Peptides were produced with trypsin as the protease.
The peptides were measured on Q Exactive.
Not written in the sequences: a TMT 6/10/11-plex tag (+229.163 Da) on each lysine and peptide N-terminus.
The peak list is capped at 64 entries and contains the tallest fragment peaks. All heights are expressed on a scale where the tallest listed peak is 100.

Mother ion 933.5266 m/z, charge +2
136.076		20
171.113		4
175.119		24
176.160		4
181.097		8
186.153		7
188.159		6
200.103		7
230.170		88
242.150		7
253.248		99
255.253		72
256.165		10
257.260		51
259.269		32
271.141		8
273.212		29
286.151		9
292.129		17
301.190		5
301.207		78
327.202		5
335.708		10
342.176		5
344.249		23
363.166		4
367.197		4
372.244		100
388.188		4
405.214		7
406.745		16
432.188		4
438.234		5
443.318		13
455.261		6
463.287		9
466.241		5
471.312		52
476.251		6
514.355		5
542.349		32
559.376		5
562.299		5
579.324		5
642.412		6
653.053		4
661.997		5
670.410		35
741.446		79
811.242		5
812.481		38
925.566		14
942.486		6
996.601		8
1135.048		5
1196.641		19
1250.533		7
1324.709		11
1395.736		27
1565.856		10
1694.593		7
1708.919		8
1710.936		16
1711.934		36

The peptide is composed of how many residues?
The peptide is 15 residues long.

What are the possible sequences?
#1 AAVAQAALAYQLYQR [99%]

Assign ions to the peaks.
{"b2": 372.24, "cleaved tag": 230.17, "b6": 741.45, "b1": 301.21, "b3": 471.31, "b7": 812.48, "b5": 670.41, "b4": 542.35, "a1": 273.21, "y12": 1395.74, "y1": 175.12, "a2": 344.25, "imm(Y)": 136.08, "y10": 1196.64, "YQ internal": 292.13, "b8": 925.57, "a3": 443.32, "y11": 1324.71, "AAL internal": 256.17, "y2-17": 286.15, "AQA internal": 271.14, "b9": 996.60, "QL internal": 242.15, "YQL internal": 405.21, "AQ internal": 200.10, "a5": 642.41, "LAYQ internal": 476.25, "AALA internal": 327.20, "y3": 466.24, "AQAA internal": 342.18, "a4": 514.36, "y4-17": 562.30, "y4": 579.32, "AYQ internal": 363.17, "AV internal": 171.11}

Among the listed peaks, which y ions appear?
y1, y3, y4, y10, y11 and y12.

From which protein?
Transaldolase (KIW84_036279, A0A9D5B6T3, Pisum sativum), residues 302 to 316.